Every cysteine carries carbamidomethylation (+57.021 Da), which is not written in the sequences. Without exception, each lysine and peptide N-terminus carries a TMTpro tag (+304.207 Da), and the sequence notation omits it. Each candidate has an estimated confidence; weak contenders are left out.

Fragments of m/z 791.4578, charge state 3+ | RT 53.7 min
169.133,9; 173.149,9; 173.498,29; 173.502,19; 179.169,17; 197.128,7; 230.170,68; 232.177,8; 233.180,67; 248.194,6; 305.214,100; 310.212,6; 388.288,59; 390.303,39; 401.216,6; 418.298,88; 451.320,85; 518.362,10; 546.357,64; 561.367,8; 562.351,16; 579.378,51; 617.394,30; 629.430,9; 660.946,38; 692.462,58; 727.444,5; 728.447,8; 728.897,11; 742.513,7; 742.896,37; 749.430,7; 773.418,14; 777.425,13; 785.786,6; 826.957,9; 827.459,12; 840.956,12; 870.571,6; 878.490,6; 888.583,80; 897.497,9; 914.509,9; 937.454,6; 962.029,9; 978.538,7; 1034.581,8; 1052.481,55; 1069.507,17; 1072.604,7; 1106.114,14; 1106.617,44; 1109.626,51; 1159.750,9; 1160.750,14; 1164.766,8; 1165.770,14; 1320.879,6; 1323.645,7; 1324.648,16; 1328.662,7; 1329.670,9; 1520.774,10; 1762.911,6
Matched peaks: 451.32 [y1+ +K], 579.38 [y2+ +Q], 692.46 [y3+ +L], 888.58 [y5+ +PV], 1320.88 [y6+ +K], 660.95 [y6++], 878.49 [y9++ +CCD], 418.30 [b1+ +L], 546.36 [b2+ +Q], 617.39 [b3+ +A], 777.43 [b4+ +C], 937.45 [b5+ +C], 1052.48 [b6+ +D], 742.90 [b7++ +K], 840.96 [b9++ +PV], 897.50 [b10++ +L], 561.37 [y2-H2O+], 562.35 [y2-NH3+], 390.30 [a1+], 518.36 [a2+], 749.43 [a4+], 785.79 [p-NH3+++], 169.13 [int PV-CO], 197.13 [int PV], 310.21 [int PVL], 629.43 [int KPV], 742.51 [int KPVL], 305.21 [whole tag]
Best candidate: LQACCDKPVLQK
Certainty: confident, 99%
Other contenders: none in contention
Error: -0.9 ppm; Share of listed intensity explained: 58%; Cleavages seen: 10 of 11; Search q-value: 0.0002; Protein: Albumin (Alb, P02770); Precursor neutral mass: 2371.352 Da; Order not shown by the fragments: P8-V9

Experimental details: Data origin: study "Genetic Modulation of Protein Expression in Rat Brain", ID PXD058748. Taxonomy: Rattus norvegicus. Sample details: material: whole brain. Digestion protease: trypsin. Acquisition: HCD on Orbitrap Fusion.